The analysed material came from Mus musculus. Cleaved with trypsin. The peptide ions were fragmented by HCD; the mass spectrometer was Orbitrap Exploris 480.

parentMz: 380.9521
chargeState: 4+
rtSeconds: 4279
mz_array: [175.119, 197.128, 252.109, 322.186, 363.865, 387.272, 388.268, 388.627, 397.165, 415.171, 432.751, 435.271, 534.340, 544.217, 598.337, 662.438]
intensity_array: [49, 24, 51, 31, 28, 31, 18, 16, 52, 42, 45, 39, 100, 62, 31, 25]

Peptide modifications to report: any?
No.

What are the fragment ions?
y1 at 175.119, y3 at 387.272, y4 at 534.340, y5 at 662.438, y7(2+) at 432.751, b2 at 252.109, b3 at 415.171, b4 at 544.217, b3-H2O at 397.165

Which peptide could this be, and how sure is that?
HNYEISDKFLVR, 0.99

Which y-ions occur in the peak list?
y1, y3, y4, y5 and y7.

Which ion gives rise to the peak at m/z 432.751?
The m/z 432.751 peak is y7(2+), meaning the last 7 residues (SDKFLVR), charge 2+.